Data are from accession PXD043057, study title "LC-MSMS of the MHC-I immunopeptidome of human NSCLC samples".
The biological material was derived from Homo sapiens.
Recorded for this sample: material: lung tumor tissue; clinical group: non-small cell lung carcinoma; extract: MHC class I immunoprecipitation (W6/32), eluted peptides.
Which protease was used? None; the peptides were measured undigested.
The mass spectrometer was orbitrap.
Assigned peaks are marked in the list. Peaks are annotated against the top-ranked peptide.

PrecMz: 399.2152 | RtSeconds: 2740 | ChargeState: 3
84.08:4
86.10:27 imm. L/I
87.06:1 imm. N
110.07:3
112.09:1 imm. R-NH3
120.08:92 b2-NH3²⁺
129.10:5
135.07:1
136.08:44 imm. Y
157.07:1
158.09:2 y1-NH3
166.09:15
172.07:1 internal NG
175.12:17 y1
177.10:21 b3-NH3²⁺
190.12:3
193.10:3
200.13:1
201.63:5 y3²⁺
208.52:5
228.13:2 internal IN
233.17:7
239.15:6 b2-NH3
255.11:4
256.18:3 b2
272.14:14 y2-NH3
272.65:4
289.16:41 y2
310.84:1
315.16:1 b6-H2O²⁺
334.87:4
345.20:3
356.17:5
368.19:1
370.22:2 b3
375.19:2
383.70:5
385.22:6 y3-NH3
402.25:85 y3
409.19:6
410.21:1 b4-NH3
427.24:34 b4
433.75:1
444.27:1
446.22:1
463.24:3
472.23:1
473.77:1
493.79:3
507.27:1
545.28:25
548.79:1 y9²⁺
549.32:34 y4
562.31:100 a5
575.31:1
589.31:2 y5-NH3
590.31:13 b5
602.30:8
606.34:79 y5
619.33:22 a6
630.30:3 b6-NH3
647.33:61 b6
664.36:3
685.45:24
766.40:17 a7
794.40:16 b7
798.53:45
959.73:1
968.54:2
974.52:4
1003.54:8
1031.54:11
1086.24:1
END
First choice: VRNGYGFINR
Confidence in the match: 99%
Other possibilities: none close
PTMs: none
Molecular formula: C53H82N18O14
Mass error: -1.7 ppm
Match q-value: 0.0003
Observed mass: 1194.624 Da
Order not shown by the fragments: none